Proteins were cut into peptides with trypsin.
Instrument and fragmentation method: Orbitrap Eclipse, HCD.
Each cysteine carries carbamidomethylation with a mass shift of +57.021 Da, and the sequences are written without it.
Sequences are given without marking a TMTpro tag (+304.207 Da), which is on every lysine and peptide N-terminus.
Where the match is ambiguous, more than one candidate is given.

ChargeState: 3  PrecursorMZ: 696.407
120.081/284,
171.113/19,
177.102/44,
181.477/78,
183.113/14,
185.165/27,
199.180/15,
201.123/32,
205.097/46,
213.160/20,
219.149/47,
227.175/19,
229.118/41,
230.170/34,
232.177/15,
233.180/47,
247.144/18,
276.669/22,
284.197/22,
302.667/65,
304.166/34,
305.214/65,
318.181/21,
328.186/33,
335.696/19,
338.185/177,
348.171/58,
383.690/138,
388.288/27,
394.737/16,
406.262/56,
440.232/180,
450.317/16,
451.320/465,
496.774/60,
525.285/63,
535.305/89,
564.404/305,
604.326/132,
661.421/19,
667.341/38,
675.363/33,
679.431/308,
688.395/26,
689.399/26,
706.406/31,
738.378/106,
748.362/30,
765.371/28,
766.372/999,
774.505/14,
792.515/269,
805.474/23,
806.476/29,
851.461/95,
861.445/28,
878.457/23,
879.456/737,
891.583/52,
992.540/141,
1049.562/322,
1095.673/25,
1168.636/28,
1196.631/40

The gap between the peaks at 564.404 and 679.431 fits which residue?
The separation is 115.027, consistent with aspartate (D) at residue mass 115.027.

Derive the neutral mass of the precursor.
Using (m/z − 1.00728) × 3, the mass is 2086.199 Da.

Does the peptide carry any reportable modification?
No, none.

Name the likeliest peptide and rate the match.
TECALLGFVLDLK (99%)

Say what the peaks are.
  451.32 y1
  564.40 y2
  679.43 y3
  792.52 y4
  891.58 y5
  1095.67 y7
  661.42 y9^2+
  406.26 b1
  535.31 b2
  766.37 b4
  879.46 b5
  992.54 b6
  1049.56 b7
  1196.63 b8
  774.51 y4-H2O
  748.36 b4-H2O
  861.45 b5-H2O
  667.34 a3
  738.38 a4
  851.46 a5
  1168.64 a8
  171.11 int LG
  177.10 int GF-CO
  185.17 int VL-CO
  199.18 int LL-CO
  201.12 int LD-CO
  205.10 int GF
  213.16 int VL
  219.15 int FV-CO
  227.18 int LL
  229.12 int LD
  247.14 int FV
  284.20 int LLG
  304.17 int GFV
  318.18 int LGF
  328.19 int VLD
  120.08 F immonium
  305.21 intact tag

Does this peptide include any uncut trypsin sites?
Zero.

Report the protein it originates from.
Plasma membrane calcium-transporting ATPase 3 (ATP2B3, Q16720, Homo sapiens), residues 543 to 555 (not unique: other genes encoding it, 1).